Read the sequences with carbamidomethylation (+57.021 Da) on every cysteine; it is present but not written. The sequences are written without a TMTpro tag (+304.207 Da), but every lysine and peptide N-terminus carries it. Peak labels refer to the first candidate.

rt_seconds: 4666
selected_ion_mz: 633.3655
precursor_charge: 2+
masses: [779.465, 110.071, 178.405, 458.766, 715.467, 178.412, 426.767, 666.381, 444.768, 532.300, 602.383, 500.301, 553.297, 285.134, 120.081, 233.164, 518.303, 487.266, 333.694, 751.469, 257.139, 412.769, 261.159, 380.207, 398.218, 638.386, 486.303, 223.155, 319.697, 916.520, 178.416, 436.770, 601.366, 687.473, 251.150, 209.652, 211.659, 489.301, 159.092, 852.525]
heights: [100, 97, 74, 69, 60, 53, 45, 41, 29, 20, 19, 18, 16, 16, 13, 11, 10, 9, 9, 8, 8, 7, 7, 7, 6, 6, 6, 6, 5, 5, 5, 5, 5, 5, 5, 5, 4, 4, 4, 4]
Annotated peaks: y4 487.266, b2 +M[Oxidation]T 553.297, b3 +L 666.381, b4 +L 779.465, b5 +H 916.520, b5²⁺ 458.766, b6²⁺ +F 532.300, b2-CH4SO 489.301, b3-CH4SO 602.383, b4-CH4SO 715.467, b5-CH4SO 852.525, a3 638.386, a4 751.469, parent-CH4SO²⁺ 601.366, int. LH-CO 223.155, int. FL-CO 233.164, int. LH 251.150, int. HF-CO 257.139, int. FL 261.159, int. HF 285.134, int. LHF 398.218, imm H 110.071, imm F 120.081
Sequence: M[Oxidation]TLLHFLA
How sure: 80%
Could also be: M[Oxidation]TLLHFIA (15%)
I/L variants: identical fragment masses.

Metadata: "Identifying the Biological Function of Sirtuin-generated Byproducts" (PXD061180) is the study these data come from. The biological source of the sample is Homo sapiens. Recorded for this sample: strain: HCT116; material: cell lysate; extract: soluble fraction after 48-58 °C heat gradient; multiplexed treatments: water control, O-acetyl-ADP-ribose, ADP-ribose, nicotinamide, NAD, AMP (1 mM each). Digestion protease: trypsin. Which instrument and fragmentation? Orbitrap Fusion Lumos and HCD.